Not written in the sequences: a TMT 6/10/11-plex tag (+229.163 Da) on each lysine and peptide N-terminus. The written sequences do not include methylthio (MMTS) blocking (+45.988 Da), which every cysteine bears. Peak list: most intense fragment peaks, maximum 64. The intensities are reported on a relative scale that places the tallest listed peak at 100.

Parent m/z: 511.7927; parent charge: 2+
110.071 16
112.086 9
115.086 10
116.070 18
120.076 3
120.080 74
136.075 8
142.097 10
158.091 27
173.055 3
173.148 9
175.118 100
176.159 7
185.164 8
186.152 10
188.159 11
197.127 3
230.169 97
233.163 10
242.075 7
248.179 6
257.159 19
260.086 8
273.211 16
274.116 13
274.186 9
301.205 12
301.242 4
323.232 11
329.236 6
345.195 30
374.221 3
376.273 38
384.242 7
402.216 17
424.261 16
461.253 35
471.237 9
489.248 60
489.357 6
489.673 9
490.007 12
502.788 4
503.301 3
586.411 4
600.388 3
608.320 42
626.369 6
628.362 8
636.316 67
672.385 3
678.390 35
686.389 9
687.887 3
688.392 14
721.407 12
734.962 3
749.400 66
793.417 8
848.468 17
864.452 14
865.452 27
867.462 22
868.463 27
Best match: DGSFLVR (probable)
Modified residues: only the fixed ones | Formula: C43[13C]4H76N11[15N]O13 | Mass error: -5.0 ppm | Backbone bonds with an ion: 6 of 6 | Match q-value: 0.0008 | Measured neutral mass: 1021.571 Da
Fragment assignments: 112.086 R-NH3 immonium | 120.080 F immonium | 158.091 y1-NH3 | 175.118 y1 | 230.169 cleaved tag | 257.159 y2-NH3 | 274.186 y2 | 345.195 b1 | 374.221 a2 | 402.216 b2 | 461.253 a3 | 471.237 b3-H2O | 489.248 b3 | 502.788 parent-H2O++ | 608.320 a4 | 636.316 b4 | 678.390 y6 | 721.407 a5 | 749.400 b5 | 848.468 b6

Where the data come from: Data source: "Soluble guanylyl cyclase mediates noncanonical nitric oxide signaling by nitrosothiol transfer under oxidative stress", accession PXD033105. The study's record names Mus musculus and Rattus norvegicus. Proteolysis was carried out with trypsin. Spectrometer: Q Exactive HF.